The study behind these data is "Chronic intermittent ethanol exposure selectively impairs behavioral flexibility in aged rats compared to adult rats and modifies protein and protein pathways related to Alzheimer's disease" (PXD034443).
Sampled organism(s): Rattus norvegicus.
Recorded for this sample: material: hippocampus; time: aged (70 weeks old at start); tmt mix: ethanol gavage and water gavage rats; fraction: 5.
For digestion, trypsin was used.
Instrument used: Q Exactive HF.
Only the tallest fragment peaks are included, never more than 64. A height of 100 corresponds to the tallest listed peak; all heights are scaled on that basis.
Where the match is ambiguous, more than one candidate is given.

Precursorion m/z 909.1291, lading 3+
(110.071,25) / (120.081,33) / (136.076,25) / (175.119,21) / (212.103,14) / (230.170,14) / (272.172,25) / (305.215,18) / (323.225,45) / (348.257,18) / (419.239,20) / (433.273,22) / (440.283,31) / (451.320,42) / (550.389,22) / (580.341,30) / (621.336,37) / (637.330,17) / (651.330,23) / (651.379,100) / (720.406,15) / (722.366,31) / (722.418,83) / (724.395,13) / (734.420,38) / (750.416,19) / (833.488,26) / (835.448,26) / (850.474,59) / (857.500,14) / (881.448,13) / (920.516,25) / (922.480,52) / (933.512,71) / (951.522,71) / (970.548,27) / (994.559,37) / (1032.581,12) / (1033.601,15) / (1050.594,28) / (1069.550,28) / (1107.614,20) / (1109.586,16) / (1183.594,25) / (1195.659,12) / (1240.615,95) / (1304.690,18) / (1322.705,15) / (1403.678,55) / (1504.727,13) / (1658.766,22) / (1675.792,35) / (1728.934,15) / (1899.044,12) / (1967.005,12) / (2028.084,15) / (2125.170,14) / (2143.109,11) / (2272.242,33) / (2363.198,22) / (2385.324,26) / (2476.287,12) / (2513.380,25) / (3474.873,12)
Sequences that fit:
1) (+304.21)-QFAAQTVGNTYGNFSLATMFPR (0.99)
Modifications: a TMTpro tag on the N-terminus
Precursor error: +0.0 ppm
Share of listed intensity explained: 59%
Cleavages seen: 20 of 21
Order taken from the database: T18-M19
Fragment ions:
651.379,b3
1240.615,y11
722.418,b4
951.522,b6
933.512,b6-H2O
850.474,b5
1403.678,y12
922.480,y8
1675.792,y15
120.081,F immonium
722.366,y6
580.341,b2
1050.594,b7
1069.550,y9
835.448,y7
136.076,Y immonium
1183.594,y10
272.172,y2
651.330,y5
1658.766,y15-NH3
433.273,b1
175.119,y1
419.239,y3
1107.614,b8
305.215,cleaved tag
1304.690,b10-H2O
1322.705,b10
1504.727,y13
1032.581,b7-H2O